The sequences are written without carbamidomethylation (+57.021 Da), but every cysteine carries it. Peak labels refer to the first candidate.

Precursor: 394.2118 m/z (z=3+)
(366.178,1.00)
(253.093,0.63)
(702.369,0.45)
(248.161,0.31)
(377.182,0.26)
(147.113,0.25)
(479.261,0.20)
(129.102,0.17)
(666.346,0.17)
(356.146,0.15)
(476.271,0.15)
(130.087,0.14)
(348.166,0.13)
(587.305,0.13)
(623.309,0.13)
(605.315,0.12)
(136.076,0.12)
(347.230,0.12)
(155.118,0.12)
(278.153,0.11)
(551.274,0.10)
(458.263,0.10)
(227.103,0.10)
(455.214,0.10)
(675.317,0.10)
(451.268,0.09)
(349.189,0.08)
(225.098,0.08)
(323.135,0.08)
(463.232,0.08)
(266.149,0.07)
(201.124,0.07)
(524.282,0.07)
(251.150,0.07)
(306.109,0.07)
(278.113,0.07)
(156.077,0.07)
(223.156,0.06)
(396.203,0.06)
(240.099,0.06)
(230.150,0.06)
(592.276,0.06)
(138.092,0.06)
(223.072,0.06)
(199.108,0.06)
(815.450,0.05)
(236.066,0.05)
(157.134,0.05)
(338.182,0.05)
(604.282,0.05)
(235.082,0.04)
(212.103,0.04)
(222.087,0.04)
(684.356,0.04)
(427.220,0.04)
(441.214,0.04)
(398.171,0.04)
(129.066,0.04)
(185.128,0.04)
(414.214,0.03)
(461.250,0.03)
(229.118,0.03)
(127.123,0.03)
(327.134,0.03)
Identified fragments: 147.113 y1, 248.161 y2, 347.230 y3, 476.271 y4, 605.315 y5, 702.369 y6, 815.450 y7, 229.118 b2, 366.178 b3, 479.261 b4, 129.102 y1-H2O, 130.087 y1-NH3, 230.150 y2-H2O, 458.263 y4-H2O, 587.305 y5-H2O, 684.356 y6-H2O, 348.166 b3-H2O, 461.250 b4-H2O, 201.124 a2, 338.182 a3, 451.268 a4, 199.108 int. PE-CO, 223.156 int. HI-CO, 225.098 int. DH-CO, 227.103 int. PE, 251.150 int. HI, 253.093 int. DH, 356.146 int. PEE, 455.214 int. PEEV, 463.232 int. DHIP
Call: LDHIPEEVTK
P(correct): 0.99
Share of listed intensity explained: 67%; Backbone bonds with an ion: 8 of 9; From protein: 39S ribosomal protein L13, mitochondrial (LOC113504948, A0A7E5WSJ0)

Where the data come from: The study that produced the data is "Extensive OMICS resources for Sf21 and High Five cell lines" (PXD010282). Species in the dataset: Spodoptera frugiperda and Trichoplusia ni. Conditions of this sample: strain: High Five; material: cells; extract: tryptic peptides, high pH reversed-phase prefractionated; method: MaxQuant Andromeda peak list, HCD FTMS. Enzyme used for proteolysis: trypsin. Peaks come from MaxQuant's processed lists, in which most multiply charged fragments are given as 1+.